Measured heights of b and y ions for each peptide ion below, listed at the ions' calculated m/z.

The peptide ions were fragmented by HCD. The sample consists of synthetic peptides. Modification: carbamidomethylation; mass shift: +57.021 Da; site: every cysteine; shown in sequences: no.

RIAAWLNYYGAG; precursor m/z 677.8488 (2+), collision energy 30
147.076|17 "y2";
204.098|15 "y3";
341.230|7 "b3";
356.219|11 "b6++";
367.161|20 "y4";
412.267|14 "b4";
413.240|11 "b7++";
494.772|26 "b8++";
576.303|4 "b9++";
598.346|26 "b5";
604.814|5 "b10++";
711.430|31 "b6";
825.473|100 "b7";
988.536|79 "b8";
1151.600|31 "b9";
1208.621|27 "b10"

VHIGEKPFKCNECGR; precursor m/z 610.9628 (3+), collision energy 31
175.119|2 "y1";
232.140|1 "y2";
237.135|72 "b2";
350.219|16 "b3";
392.171|4 "y3";
462.195|4 "y7++";
518.801|1 "b9++";
521.214|2 "y4";
536.283|1 "b5";
584.255|17 "y9++";
635.257|6 "y5";
648.303|16 "y10++";
712.824|2 "y11++";
741.335|61 "y12++";
795.287|17 "y6";
797.877|100 "y13++";
866.406|3 "y14++";
923.382|6 "y7";
1070.451|3 "y8";
1167.503|24 "y9"

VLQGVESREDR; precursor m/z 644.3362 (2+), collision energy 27
175.119|100 "y1";
213.160|14 "b2";
290.146|83 "y2";
331.664|9 "y5++";
341.218|5 "b3";
396.186|2 "y6++";
398.240|5 "b4";
419.188|6 "y3";
445.720|2 "y7++";
474.231|10 "y8++";
497.308|4 "b5";
538.260|33 "y9++";
594.802|17 "y10++";
626.351|9 "b6";
662.322|20 "y5";
791.364|4 "y6";
869.484|4 "b8";
947.454|14 "y8";
998.527|54 "b9";
1113.553|76 "b10"

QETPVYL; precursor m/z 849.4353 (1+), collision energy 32
258.108|45 "b2";
295.165|100 "y2";
359.156|51 "b3";
394.234|8 "y3";
456.209|3 "b4";
491.286|75 "y4";
555.277|11 "b5";
592.334|14 "y5";
718.341|5 "b6"